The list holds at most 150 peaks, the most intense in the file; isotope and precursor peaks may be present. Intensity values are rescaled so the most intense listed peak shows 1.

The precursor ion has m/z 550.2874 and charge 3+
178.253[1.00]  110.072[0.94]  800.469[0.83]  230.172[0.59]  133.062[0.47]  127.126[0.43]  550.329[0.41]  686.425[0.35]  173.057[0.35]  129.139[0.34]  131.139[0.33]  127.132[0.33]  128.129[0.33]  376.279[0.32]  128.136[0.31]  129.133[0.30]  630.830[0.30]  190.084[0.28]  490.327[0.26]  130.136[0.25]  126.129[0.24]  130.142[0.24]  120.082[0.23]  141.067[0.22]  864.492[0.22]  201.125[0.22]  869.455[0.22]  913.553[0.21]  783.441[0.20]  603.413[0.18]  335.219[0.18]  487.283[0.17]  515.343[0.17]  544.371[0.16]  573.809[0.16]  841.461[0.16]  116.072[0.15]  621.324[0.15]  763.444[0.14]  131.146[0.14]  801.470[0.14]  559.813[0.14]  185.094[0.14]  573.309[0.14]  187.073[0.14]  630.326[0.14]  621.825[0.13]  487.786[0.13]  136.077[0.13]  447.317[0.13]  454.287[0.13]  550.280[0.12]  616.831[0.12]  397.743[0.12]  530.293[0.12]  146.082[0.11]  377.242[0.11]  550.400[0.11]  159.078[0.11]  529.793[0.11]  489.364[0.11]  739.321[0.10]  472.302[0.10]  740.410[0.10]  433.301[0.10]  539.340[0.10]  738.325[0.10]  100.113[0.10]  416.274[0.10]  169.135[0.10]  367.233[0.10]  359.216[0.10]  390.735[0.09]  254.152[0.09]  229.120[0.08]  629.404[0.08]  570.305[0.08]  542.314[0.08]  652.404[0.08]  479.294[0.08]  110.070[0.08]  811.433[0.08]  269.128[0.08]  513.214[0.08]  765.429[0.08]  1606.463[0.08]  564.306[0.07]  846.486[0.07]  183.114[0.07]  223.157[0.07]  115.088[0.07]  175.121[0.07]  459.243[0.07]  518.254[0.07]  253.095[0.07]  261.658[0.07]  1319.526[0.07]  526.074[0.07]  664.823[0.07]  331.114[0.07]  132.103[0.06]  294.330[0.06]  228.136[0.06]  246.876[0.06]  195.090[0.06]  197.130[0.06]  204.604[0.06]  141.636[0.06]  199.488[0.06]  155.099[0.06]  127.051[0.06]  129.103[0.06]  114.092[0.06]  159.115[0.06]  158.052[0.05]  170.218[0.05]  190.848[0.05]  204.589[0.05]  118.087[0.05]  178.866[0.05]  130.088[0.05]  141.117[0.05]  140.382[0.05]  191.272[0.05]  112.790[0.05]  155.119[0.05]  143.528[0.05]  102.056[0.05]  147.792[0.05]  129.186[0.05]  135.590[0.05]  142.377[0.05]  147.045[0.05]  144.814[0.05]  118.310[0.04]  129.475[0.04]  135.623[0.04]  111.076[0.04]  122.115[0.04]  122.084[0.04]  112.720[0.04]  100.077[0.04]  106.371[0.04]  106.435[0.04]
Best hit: [+229.1629]-FLIC[+57.0215]THGSNVTGN
Reliability: near certain, 99%
PTMs: a TMT 6/10/11-plex tag on the N-terminus and carbamidomethylation on C4
Calculated mass: 1647.8242 Da
Precursor error: +9.8 ppm
Explained intensity: 40%
Backbone bonds with an ion: 10 of 12
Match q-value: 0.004
From protein: cysteine desulfurase (Dhaf_3910, B8FSD7)
Position in protein: 136-148
Taxon: Desulfitobacterium hafniense
Termini: one end was not made by the enzyme
Order not fixed by the main ion series: H6-G7, V10-T11
Ion assignments: 133.06 y1, 190.08 y2, 377.24 b1, 490.33 b2, 603.41 b3, 763.44 b4, 864.49 b5, 529.79 b7²⁺, 573.31 b8²⁺, 630.33 b9²⁺, 173.06 y2-NH3, 846.49 b5-H2O, 564.31 b8-H2O²⁺, 621.32 b9-H2O²⁺, 110.07 imm H, 120.08 imm F, 230.17 intact tag, 126.13 reporter, 127.13 reporter, 127.13 reporter, 128.13 reporter, 128.14 reporter, 129.13 reporter, 129.14 reporter, 130.14 reporter, 130.14 reporter, 131.14 reporter, 131.15 reporter, 111.08 imm H+i, 530.29 b7²⁺+i, 573.81 b8²⁺+i, 621.83 b9-H2O²⁺+i

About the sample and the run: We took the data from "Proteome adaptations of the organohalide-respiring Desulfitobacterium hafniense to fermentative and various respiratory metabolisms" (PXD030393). The sample derives from Desulfitobacterium hafniense DCB-2. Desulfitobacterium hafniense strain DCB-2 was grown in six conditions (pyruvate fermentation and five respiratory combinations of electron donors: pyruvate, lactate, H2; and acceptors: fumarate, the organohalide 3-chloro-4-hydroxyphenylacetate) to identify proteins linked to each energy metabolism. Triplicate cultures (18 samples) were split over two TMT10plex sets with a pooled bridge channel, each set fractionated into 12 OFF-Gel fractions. Conditions of this sample: strain: DCB-2; material: cells; extract: OFF-Gel peptide fraction; fraction: 09. The sample was digested using trypsin. For these measurements the instrument was Orbitrap Fusion Lumos and fragmentation was done by HCD.